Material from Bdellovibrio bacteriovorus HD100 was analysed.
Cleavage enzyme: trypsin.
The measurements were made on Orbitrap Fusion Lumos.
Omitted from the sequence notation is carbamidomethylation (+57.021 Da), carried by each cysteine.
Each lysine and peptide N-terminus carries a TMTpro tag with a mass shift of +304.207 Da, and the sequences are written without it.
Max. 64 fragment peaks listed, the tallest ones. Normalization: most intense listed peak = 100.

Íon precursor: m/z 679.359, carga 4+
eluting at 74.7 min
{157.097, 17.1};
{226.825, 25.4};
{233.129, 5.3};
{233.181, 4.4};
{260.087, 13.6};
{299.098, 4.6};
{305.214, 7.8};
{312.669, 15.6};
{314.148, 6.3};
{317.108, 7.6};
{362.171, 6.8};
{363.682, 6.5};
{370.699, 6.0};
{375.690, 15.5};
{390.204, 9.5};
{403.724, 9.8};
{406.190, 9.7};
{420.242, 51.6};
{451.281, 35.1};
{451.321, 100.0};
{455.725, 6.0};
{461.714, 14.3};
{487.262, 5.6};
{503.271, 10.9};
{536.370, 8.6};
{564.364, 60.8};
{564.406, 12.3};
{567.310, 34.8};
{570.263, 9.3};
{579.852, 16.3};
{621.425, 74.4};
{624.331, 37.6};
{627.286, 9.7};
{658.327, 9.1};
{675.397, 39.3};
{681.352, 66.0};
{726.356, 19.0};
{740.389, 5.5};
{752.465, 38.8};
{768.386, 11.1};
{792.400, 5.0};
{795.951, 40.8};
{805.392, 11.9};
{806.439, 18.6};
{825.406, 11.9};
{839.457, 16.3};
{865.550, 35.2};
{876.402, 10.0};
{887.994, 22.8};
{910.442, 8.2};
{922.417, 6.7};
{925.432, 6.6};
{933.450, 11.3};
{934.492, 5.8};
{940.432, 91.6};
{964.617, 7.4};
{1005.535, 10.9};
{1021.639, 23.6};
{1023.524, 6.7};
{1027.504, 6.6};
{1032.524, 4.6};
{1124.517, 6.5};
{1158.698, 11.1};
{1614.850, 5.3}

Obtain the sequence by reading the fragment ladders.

Precursor m/z = 679.359, charge = 4+, neutral mass = 2713.407 Da.

For the y series, read from the C-terminus and start from water plus a proton (19.018):
y1 451.321: +432.303 = K(+304.21)
y2 564.406: +113.085 = L/I
y3 621.425: +57.019 = G
y4 752.465: +131.040 = M
y5 865.550: +113.085 = L/I
y6 964.617: +99.067 = V
y7 1021.639: +57.022 = G
y8 1158.698: +137.059 = H
MH+ exceeds the last y ion by 1555.72, corresponding to a gap, not read here

b series from the N-terminal end, starting value H+ (1.007):
b1 420.242: +419.235 = D with the terminal +304.21
b2 567.310: +147.068 = F
b3 624.331: +57.021 = G
b4 681.352: +57.021 = G
b5 768.386: +87.034 = S
b6 825.406: +57.020 = G
b7 940.432: +115.026 = D
b9 1124.517: +184.085 = perhaps P + S (order unknown)

The complement of y 1158.698 lies 432.21 from b 1124.517: a gap, not read here

From these steps alone: DFGGSGD<gap 184.085><gap 432.21>HGVLMGLK. L = Leu or Ile.

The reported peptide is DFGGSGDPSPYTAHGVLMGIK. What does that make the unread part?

Gap 184.085 -> PS (184.085)
Gap 432.21 -> PYTA (432.201)
Peptide mass: 2713.403 Da (calculated).

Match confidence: confident, 99%
Fragment annotation: {"y1": 451.32, "y2": 564.41, "y3": 621.43, "y4": 752.47, "y5": 865.55, "y6": 964.62, "y7": 1021.64, "y8": 1158.70, "y8^2": 579.85, "y12^2": 795.95, "y14^2": 887.99, "b1": 420.24, "b2": 567.31, "b3": 624.33, "b4": 681.35, "b5": 768.39, "b6": 825.41, "b7": 940.43, "b9": 1124.52, "b16^2": 925.43, "b7-H2O": 922.42, "a5": 740.39, "int(GV)": 157.10, "int(SGD)": 260.09, "int(GSGD)": 317.11, "int(PYT)": 362.17, "int(PYTAH)": 570.26, "int(PYTAHG)": 627.29, "intact tag": 305.21}